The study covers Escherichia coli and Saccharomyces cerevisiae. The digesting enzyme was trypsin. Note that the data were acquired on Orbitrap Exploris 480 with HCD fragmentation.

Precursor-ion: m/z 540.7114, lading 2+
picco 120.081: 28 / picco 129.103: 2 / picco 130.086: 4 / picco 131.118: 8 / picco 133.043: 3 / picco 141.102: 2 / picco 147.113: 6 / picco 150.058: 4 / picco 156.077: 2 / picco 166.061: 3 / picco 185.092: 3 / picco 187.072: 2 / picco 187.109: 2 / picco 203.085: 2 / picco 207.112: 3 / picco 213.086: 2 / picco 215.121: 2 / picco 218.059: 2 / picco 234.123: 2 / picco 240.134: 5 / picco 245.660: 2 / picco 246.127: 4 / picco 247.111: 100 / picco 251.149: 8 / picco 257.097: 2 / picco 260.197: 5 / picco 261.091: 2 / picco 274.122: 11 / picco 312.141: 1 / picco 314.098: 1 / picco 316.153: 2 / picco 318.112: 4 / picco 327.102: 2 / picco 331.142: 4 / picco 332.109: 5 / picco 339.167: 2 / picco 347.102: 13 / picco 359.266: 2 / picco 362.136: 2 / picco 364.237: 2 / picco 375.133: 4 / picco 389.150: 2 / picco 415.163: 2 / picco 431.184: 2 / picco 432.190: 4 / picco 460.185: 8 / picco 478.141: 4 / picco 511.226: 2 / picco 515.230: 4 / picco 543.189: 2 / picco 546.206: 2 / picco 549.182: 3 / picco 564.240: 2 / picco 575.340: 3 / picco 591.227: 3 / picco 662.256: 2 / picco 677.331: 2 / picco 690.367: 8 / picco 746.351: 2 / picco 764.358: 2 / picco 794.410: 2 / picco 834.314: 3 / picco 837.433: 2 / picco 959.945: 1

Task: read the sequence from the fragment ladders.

For the precursor at m/z 540.7114 in charge state 2+, the neutral mass is 1079.408 Da.

Start at 19.018 (water plus a proton) and follow the y series from the C-terminus:
y1 150.058: +131.040 = M
y2 247.111: +97.053 = P
y3 362.136: +115.025 = D
MH+ minus the last y ion: 718.28 = a gap, not read here

For the b series, read from the N-terminus and start from a proton (1.007):
b2 274.122: +273.115 = a mass that would fit C(+57.02) + L/I, or S + W
b3 331.142: +57.020 = G
b4 460.185: +129.043 = E
b5 591.227: +131.042 = M
b6 662.256: +71.029 = A
b8 834.314: +172.058 = a mass that would fit D + G
MH+ less water exceeds the last b ion by 228.09, corresponding to a mass that would fit M + P, or N + N

Across the two ladders, b 662.256 to the complement of y 362.136: 57.03 = G

Together the steps give (273.115 Da)GEMAGDPM, with each open stretch written as its mass.

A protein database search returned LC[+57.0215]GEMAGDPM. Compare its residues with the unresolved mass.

- LC[+57.0215]: calculated 273.115, observed 273.115
Peptide mass: 1079.409 Da (calculated).

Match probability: 0.99
Fragment assignments:
133.043: C(cam) immonium
150.058: y1
185.092: int DP-CO
187.072: int GE
203.085: int MA
213.086: int DP
218.059: int C[+57.0215]G
246.127: a2
247.111: y2
261.091: int EM
274.122: b2
318.112: int GEM
331.142: b3
347.102: int C[+57.0215]GE
362.136: y3
375.133: int MAGD
389.150: int GEMA
432.190: a4
460.185: b4
478.141: int C[+57.0215]GEM
591.227: b5
662.256: b6
834.314: b8